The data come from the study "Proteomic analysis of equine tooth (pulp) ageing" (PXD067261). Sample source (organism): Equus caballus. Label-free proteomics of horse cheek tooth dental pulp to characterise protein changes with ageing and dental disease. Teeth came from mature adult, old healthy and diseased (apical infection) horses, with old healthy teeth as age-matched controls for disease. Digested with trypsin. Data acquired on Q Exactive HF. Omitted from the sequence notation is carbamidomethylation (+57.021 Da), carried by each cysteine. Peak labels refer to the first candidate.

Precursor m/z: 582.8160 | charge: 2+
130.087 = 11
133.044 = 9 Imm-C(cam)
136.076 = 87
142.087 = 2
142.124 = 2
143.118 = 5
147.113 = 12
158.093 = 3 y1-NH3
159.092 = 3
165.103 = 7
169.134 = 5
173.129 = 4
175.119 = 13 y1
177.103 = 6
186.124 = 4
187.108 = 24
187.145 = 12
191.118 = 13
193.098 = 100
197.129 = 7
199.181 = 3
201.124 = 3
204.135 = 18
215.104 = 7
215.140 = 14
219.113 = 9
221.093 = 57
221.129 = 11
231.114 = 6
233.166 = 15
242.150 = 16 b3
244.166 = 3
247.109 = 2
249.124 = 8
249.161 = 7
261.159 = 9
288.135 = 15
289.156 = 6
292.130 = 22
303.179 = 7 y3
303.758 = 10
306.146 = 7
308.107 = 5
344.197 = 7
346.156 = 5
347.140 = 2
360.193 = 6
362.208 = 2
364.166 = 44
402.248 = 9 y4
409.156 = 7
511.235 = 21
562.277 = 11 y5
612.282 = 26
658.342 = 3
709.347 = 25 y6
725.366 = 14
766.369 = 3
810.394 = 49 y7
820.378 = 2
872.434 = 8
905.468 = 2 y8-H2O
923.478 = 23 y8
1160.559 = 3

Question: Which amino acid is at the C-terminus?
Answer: That is arginine (R).

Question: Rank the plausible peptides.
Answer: AGILTFCVGAR, 99%

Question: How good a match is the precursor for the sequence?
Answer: The error is +4.6 ppm, given a calculated m/z of 582.8133.

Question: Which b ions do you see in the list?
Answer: b3.

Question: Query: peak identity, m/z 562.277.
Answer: m/z 562.277 corresponds to y5, i.e. the last 5 residues (CVGAR), charge 1+.

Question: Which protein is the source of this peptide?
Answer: Collagen alpha-3(VI) chain (COL6A3, A0A5F5PTP6), residues 875 to 885.